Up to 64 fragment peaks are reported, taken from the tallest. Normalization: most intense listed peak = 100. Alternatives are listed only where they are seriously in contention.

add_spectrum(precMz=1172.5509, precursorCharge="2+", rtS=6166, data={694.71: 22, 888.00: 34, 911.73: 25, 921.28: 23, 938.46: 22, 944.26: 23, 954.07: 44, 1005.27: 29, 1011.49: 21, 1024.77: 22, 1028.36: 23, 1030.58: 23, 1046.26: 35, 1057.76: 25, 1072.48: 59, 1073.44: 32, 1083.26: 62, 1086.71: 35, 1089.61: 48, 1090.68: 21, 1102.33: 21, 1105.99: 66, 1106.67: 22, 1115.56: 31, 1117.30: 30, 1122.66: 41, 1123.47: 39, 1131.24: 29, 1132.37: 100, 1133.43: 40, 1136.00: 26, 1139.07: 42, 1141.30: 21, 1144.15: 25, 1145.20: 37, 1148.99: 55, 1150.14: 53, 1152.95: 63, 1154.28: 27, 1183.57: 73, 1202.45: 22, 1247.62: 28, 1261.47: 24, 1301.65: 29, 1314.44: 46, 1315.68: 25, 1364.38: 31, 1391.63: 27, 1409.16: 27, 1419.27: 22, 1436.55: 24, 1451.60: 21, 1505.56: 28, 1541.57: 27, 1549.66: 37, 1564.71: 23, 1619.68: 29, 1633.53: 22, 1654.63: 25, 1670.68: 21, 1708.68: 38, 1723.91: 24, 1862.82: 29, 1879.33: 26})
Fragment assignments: 1183.57 (y10), 1314.44 (y11 +M), 1541.57 (y13 +NL), 1670.68 (y14 +E), 1030.58 (b10), 1436.55 (b13 +MDC(+57.02)), 1549.66 (b14 +I)
Possible peptides:
#1 LFDGAAVENLMDC(+57.02)IETVAGYR (confidence 90%)
Mods: carbamidomethylation on C13 | Molecular formula: C101H158N26O34S2 | Calculated monoisotopic mass: 2343.0875 Da | Error: -0.1 ppm | Explained intensity: 12% | Bond coverage: 6 of 20 | Neutral mass: 2343.087 Da | Order not shown by the fragments: L1-V7, N9-L10, D12-C13, E15-R21

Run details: Proteins were digested with trypsin. Fragmentation | CID. Expect fragment mass errors of up to 0.5 m/z.